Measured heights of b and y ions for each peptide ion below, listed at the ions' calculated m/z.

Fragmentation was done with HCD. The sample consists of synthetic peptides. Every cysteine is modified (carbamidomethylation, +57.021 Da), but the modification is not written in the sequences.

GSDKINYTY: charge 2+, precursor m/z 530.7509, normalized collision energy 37
(879.421,20) = b8
(778.373,130) = b7
(615.310,430) = b6
(501.267,260) = b5
(388.183,120) = b4
(308.158,10) = b6++
(283.129,370) = y2
(260.088,20) = b3
(182.081,1000) = y1
(145.061,90) = b2

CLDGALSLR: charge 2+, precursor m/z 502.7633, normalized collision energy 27
(844.489,70) = y8
(731.405,1000) = y7
(616.378,330) = y6
(559.356,60) = y5
(517.208,20) = b5
(488.319,150) = y4
(446.170,20) = b4
(389.149,120) = b3
(375.235,100) = y3
(288.203,20) = y2
(274.122,210) = b2
(175.119,40) = y1

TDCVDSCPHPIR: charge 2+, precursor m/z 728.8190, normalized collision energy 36
(1240.556,160) = y10
(1080.526,370) = y9
(1072.382,20) = b9
(981.457,1000) = y8
(866.430,730) = y7
(779.398,200) = y6
(619.367,660) = y5
(522.315,150) = y4
(476.181,20) = b4
(385.256,750) = y3
(377.113,320) = b3
(288.203,30) = y2
(217.082,190) = b2
(175.119,250) = y1

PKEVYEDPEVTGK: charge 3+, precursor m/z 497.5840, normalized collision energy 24
(1087.494,20) = b9
(874.415,70) = y8
(861.399,240) = b7
(746.372,170) = b6
(745.373,240) = y7
(697.346,30) = y12++
(630.346,790) = y6
(617.329,80) = b5
(593.785,10) = b10++
(544.251,40) = b9++
(533.293,130) = y5
(519.243,20) = y9++
(479.729,30) = b8++
(454.266,70) = b4
(431.203,670) = b7++
(404.250,140) = y4
(373.690,150) = b6++
(373.190,160) = y7++
(355.198,30) = b3
(315.676,1000) = y6++
(309.168,30) = b5++
(305.182,110) = y3
(226.155,40) = b2
(204.134,40) = y2
(147.113,10) = y1

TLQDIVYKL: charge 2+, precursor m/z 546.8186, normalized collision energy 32
(991.582,50) = y8
(878.498,1000) = y7
(833.440,20) = b7
(750.440,500) = y6
(670.377,60) = b6
(635.413,230) = y5
(571.309,90) = b5
(522.329,420) = y4
(496.295,20) = y8++
(458.225,240) = b4
(439.753,70) = y7++
(423.260,800) = y3
(343.198,90) = b3
(260.197,850) = y2
(215.139,710) = b2
(132.102,80) = y1

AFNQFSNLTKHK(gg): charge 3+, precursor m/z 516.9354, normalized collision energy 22
(941.516,10) = y7
(739.381,70) = y11++
(665.847,1000) = y10++
(627.357,20) = y4
(608.825,120) = y9++
(544.796,160) = y8++
(471.262,40) = y7++
(461.214,20) = b4
(333.156,20) = b3
(261.156,20) = y1
(219.113,140) = b2

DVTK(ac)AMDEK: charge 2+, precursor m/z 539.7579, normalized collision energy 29
(864.413,1000) = y7
(763.365,340) = y6
(593.260,580) = y5
(557.293,30) = b5
(522.223,200) = y4
(486.256,20) = b4
(432.710,480) = y7++
(391.182,140) = y3
(382.186,50) = y6++
(316.150,60) = b3
(276.155,240) = y2
(215.103,340) = b2
(147.113,90) = y1

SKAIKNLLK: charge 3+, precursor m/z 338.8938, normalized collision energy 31
(755.477,100) = b7
(728.503,110) = y6
(642.393,90) = b6
(615.419,760) = y5
(528.350,100) = b5
(487.324,610) = y4
(464.321,80) = y8++
(400.274,520) = y7++
(373.281,310) = y3
(364.755,310) = y6++
(308.213,140) = y5++
(287.171,420) = b3
(260.197,720) = y2
(216.134,580) = b2
(147.113,1000) = y1

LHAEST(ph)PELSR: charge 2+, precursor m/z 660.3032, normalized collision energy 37
(1069.456,160) = y9
(603.761,130) = y10++
(601.330,870) = y5
(451.230,100) = b4
(375.235,130) = y3
(322.187,300) = b3
(262.151,90) = y2
(251.150,1000) = b2
(175.119,170) = y1

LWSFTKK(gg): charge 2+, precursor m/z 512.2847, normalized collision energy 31
(910.478,150) = y6
(763.414,30) = b6
(724.399,1000) = y5
(637.367,180) = y4
(490.298,200) = y3
(455.743,30) = y6++
(389.251,180) = y2
(387.203,20) = b3
(300.171,220) = b2
(261.156,120) = y1